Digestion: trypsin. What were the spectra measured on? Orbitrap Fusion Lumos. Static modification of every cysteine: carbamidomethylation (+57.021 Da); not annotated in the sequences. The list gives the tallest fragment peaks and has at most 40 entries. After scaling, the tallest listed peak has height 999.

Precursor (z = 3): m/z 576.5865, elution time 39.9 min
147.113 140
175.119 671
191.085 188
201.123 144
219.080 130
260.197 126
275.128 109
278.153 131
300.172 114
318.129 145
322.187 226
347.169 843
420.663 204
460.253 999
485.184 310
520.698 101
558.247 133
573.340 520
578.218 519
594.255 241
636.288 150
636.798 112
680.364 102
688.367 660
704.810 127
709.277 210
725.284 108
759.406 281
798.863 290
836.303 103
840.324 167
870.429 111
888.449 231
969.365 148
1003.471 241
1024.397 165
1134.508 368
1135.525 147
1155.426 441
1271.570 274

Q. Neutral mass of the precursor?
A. Neutral mass: 1726.738 Da; formula: (m/z − 1.00728) × 3.

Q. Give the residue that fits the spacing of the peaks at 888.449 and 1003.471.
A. A difference of 115.022 is observed; it matches aspartate (D), residue mass 115.027.

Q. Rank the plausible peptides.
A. MSTHHMDEADLLGDR (confidence 99%)

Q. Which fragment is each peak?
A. y1 (175.12) | a2 (191.09) | b2 (219.08) | internal-HH (275.13) | y3 (347.17) | b7(2+) (420.66) | y4 (460.25) | b8(2+) (485.18) | b9(2+) (520.70) | y5 (573.34) | b10(2+) (578.22) | b5 (594.26) | y11(2+) (636.29) | y6 (688.37) | y12(2+) (704.81) | b6 (725.28) | y7 (759.41) | y14(2+) (798.86) | b7 (840.32) | y8-H2O (870.43) | y8 (888.45) | b8 (969.37) | y9 (1003.47) | y10 (1134.51) | b10 (1155.43) | y11 (1271.57)

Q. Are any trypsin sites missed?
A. It has none.

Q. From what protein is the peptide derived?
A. Retinal-specific phospholipid-transporting ATPase ABCA4 (ABCA4, P78363), residues 1115 to 1129.

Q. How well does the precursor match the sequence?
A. The expected m/z is 576.5874, making the error -1.5 ppm.

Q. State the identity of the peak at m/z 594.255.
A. The ion observed at m/z 594.255 is b5. It represents the first 5 residues (MSTHH), charge 1+.